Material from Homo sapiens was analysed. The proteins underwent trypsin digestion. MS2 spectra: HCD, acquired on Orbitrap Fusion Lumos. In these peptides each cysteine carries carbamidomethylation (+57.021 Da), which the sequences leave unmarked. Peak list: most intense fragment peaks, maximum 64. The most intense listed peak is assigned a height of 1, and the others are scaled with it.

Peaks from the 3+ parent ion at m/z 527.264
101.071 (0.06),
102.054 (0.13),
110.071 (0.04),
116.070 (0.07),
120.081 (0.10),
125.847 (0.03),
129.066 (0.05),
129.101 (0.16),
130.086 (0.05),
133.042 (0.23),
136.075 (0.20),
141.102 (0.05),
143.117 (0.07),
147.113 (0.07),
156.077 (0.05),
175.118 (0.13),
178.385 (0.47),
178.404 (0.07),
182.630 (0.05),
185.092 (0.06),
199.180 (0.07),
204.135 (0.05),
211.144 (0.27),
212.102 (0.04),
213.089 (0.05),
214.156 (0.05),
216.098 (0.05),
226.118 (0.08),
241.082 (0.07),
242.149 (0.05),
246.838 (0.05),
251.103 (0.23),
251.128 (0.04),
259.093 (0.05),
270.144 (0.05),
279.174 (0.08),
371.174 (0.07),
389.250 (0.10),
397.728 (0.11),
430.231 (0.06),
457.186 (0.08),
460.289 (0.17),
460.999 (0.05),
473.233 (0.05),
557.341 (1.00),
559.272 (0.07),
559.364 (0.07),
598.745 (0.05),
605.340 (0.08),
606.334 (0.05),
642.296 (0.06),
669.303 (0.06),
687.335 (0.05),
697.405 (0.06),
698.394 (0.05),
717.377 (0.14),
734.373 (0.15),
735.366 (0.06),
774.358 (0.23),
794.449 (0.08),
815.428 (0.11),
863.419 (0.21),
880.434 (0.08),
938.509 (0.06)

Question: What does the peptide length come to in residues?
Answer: It has 13 residues.

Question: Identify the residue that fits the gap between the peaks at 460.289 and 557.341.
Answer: The gap is 97.052, which matches proline (P), residue mass 97.053.

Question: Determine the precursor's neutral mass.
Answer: Subtract 1.00728 from the m/z and multiply the result by 3: 1578.770 Da.

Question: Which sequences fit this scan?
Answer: KAYLEEECPATLR
Probability correct: 0.99

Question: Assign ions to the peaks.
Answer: [(102.054, "imm. E"), (133.042, "imm. C(cam)"), (136.075, "imm. Y"), (175.118, "y(1)"), (270.144, "int(PAT)"), (279.174, "y(5)^2"), (389.250, "y(3)"), (460.289, "y(4)"), (557.341, "y(5)"), (605.340, "b(5)"), (717.377, "y(6)"), (734.373, "b(6)"), (863.419, "b(7)")]

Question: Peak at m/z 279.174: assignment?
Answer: m/z 279.174 is due to y(5)^2, that is, the last 5 residues (PATLR), charge 2+.

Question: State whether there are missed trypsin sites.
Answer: After K1; 1 in total.